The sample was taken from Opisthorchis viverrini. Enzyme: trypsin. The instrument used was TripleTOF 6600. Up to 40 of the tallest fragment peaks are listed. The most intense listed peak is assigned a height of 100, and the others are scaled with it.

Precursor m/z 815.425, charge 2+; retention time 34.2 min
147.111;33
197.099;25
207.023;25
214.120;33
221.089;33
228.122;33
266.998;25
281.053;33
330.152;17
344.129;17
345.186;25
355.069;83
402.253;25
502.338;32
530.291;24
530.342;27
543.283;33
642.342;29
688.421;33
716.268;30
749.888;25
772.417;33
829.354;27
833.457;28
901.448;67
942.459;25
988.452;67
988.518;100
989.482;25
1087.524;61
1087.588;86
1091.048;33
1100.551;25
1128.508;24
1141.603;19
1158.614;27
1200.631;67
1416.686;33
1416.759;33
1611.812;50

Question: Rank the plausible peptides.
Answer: NVSELVSEELQNLR (0.99)

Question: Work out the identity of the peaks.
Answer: 402.253: y3; 530.291: y4; 772.417: y6; 901.448: y7; 988.518: y8; 1087.588: y9; 1200.631: y10; 1416.759: y12; 214.120: b2; 543.283: b5; 642.342: b6; 1100.551: b10; 749.888: y13-NH3++; 197.099: b2-NH3

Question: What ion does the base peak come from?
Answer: The signal at m/z 988.518 is annotated y8: the last 8 residues (SEELQNLR), charge 1+.